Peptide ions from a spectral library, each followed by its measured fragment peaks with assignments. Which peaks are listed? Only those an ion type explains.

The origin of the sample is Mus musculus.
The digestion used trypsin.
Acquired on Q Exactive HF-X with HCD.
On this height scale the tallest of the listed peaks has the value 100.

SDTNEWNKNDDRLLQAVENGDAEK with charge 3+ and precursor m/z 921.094
216.099 : 17 "int. TN"
258.146 : 19 "y2-H2O"
276.155 : 24 "y2"
347.191 : 64 "y3"
519.241 : 18 "y5"
547.201 : 42 "b5"
633.286 : 23 "y6"
721.886 : 29 "y13²⁺"
762.324 : 36 "y7"
779.394 : 89 "y14²⁺"
853.742 : 67 "y22³⁺"
861.388 : 23 "y8"
893.933 : 41 "y16²⁺"
915.091 : 35 "precursor-H2O³⁺"
915.418 : 100 "b15²⁺"
932.432 : 31 "y9"
957.970 : 25 "y17²⁺"
1000.486 : 24 "b17²⁺"
1015.000 : 68 "y18²⁺"
1060.488 : 30 "y10"
1064.993 : 19 "b18²⁺"
1108.039 : 73 "y19²⁺"
1172.561 : 27 "y20²⁺"
1199.544 : 19 "b21-NH3²⁺"
1204.484 : 40 "b10"
1208.046 : 42 "b21²⁺"
1208.543 : 68 "b21²⁺ 13C"
Reliability: very strong, 99%